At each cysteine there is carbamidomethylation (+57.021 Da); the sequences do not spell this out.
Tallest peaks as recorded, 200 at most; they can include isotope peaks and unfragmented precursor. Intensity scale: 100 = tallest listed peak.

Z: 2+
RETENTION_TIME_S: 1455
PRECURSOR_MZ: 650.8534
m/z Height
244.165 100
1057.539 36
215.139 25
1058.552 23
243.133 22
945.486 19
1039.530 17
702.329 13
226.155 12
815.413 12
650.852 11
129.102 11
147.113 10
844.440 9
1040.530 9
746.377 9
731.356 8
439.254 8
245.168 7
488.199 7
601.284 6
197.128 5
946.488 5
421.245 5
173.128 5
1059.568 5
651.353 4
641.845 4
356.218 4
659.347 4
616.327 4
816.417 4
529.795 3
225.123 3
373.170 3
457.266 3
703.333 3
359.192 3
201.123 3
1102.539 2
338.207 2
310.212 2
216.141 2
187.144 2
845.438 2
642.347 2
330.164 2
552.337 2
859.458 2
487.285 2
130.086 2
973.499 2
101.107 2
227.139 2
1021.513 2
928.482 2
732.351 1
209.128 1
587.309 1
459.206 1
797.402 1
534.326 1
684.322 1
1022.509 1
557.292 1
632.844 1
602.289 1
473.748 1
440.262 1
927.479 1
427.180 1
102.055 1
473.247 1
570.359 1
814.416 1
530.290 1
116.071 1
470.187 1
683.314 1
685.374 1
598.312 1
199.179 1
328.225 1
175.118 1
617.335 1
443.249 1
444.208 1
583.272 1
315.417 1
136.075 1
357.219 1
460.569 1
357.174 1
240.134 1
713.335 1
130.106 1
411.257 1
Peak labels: y(1)+ = 147.113 | y(2)+ = 244.165 | y(3)+ = 359.192 | y(4)+ = 487.285 | y(5)+ = 616.327 | y(6)+ = 731.356 | y(7)+ = 844.440 | y(8)+ = 945.486 | y(8)++ = 473.247 | y(9)++ = 529.795 | b(2)+ = 243.133 | b(3)+ = 356.218 | b(4)+ = 457.266 | b(6)+ = 685.374 | b(7)+ = 814.416 | b(9)+ = 1057.539 | y(1)-H2O+ = 129.102 | y(1)-NH3+ = 130.086 | y(2)-H2O+ = 226.155 | y(2)-NH3+ = 227.139 | y(5)-H2O+ = 598.312 | y(6)-H2O++ = 357.174 | y(8)-H2O+ = 927.479 | b(2)-H2O+ = 225.123 | b(3)-H2O+ = 338.207 | b(4)-H2O+ = 439.254 | b(5)-H2O+ = 552.337 | b(9)-H2O+ = 1039.530 | a(1)+ = 102.055 | a(2)+ = 215.139 | a(3)+ = 328.225 | parent-H2O++ = 641.845 | parent++ = 650.852 | TLD internal = 330.164 | DEK internal = 373.170 | LTLD internal = 443.249 | TLDE internal = 459.206 | DEKD internal = 488.199 | immonium K = 101.107 | y(1)-H2O+ isotope = 130.106 | a(2)+ isotope = 216.141 | y(2)+ isotope = 245.168 | b(3)+ isotope = 357.219 | y(8)++ isotope = 473.748 | y(5)+ isotope = 617.335 | parent-H2O++ isotope = 642.347 | parent++ isotope = 651.353 | y(7)+ isotope = 845.438 | y(8)+ isotope = 946.488 | b(9)-H2O+ isotope = 1040.530 | b(9)+ isotope = 1058.552
Putative IDs:
1. ELLTLDEKDPK, probability 0.98
Calculated monoisotopic mass: 1299.6922 Da; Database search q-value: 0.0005

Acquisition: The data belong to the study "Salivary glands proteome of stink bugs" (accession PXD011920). The sample: material: salivary glands (mature females); extract: soluble protein, trypsin digest. The protease here was trypsin. Instrument: Q Exactive Plus.